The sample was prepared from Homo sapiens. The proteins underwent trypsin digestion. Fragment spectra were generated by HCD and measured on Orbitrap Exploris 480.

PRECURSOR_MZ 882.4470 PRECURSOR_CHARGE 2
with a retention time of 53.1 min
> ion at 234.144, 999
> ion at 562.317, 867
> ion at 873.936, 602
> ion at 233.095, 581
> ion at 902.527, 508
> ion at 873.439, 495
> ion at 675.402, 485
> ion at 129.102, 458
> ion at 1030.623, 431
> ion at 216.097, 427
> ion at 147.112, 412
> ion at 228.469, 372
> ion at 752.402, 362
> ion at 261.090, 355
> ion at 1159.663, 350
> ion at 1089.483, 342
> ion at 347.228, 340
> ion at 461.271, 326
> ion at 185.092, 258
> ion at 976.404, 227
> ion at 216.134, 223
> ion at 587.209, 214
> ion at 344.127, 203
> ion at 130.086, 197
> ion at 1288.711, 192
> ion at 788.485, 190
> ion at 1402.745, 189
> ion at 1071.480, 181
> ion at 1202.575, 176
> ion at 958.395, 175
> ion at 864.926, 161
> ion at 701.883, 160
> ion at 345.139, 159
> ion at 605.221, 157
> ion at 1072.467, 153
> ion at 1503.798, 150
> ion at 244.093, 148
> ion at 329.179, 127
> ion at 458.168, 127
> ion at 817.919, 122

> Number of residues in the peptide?
15 amino acid residues.

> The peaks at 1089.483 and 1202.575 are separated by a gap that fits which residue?
Gap of 113.092 observed, consistent with residue mass 113.084 for leucine or isoleucine (L/I).

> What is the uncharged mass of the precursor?
Taking the proton mass 1.00728 off the m/z and then multiplying by 2 gives 1762.879 Da.

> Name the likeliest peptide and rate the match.
EMTNEEKNIITNLSK
Reliability: secure

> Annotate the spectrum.
* 234.144 = y2
* 562.317 = y5
* 873.936 = p-NH3(2+)
* 233.095 = a2
* 902.527 = y8
* 873.439 = p-H2O(2+)
* 675.402 = y6
* 129.102 = y1-H2O
* 1030.623 = y9
* 216.097 = int(TN)
* 147.112 = y1
* 752.402 = y13(2+)
* 261.090 = b2
* 1159.663 = y10
* 1089.483 = b9
* 347.228 = y3
* 461.271 = y4
* 976.404 = b8
* 216.134 = y2-H2O
* 587.209 = b5-H2O
* 344.127 = b3-H2O
* 130.086 = y1-NH3
* 1288.711 = y11
* 788.485 = y7
* 1402.745 = y12
* 1071.480 = b9-H2O
* 1202.575 = b10
* 958.395 = b8-H2O
* 701.883 = y12(2+)
* 345.139 = int(TNE)
* 605.221 = b5
* 1072.467 = b9-NH3
* 1503.798 = y13
* 244.093 = int(NE)
* 329.179 = int(ITN)
* 458.168 = b4-H2O
* 817.919 = y14(2+)